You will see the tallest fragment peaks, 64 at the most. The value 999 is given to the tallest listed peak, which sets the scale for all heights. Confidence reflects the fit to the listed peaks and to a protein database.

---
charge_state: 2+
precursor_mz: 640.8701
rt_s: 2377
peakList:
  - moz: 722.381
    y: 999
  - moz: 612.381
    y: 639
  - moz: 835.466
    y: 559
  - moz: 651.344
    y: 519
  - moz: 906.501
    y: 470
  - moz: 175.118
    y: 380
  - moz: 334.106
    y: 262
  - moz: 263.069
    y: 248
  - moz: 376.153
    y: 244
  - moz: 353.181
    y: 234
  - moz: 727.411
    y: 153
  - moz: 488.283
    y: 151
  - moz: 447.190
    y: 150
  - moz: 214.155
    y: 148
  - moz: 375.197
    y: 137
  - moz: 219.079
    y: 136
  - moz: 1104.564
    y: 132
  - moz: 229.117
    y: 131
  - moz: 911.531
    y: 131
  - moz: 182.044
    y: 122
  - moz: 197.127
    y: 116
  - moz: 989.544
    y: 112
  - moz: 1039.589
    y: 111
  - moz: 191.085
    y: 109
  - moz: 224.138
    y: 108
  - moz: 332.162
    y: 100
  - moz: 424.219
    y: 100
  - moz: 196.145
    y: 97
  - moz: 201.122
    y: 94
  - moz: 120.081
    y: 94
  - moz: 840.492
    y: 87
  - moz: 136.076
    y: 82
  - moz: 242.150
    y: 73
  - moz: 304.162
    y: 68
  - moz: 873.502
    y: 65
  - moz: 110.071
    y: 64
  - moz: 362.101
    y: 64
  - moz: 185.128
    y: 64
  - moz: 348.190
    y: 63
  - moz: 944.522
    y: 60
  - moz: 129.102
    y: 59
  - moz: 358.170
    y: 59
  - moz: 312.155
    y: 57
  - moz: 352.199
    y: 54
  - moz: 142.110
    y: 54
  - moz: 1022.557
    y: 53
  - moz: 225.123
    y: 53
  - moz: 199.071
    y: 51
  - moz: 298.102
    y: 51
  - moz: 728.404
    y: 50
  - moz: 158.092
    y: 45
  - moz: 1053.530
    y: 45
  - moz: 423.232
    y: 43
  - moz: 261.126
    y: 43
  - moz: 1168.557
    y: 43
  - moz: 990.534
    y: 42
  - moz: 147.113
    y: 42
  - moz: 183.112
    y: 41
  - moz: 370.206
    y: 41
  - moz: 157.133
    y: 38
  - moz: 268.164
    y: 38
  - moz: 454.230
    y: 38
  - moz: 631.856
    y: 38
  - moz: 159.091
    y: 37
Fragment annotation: y1-NH3 = 158.092, y1 = 175.118, a2 = 214.155, b2-H2O = 224.138, b2-NH3 = 225.123, b2 = 242.150, PVA internal = 268.164, DPV internal = 312.155, b3-H2O = 352.199, b3-NH3 = 353.181, b3 = 370.206, b4-H2O = 423.232, b4-NH3 = 424.219, y6 = 612.381, prec-H2O^2 = 631.856, b6-H2O = 651.344, y7 = 727.411, y8 = 840.492, y9 = 911.531, b10-H2O = 989.544, b10-NH3 = 990.534, y10-NH3 = 1022.557, y10 = 1039.589
Candidate: QLQAIDPVAAVR, secure, 99%
Calculated monoisotopic mass: 1279.7248 Da
Error: +0.6 ppm
Cleavages seen: 6 of 11

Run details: The digest was prepared with trypsin. Instrument and fragmentation method: Q Exactive, HCD.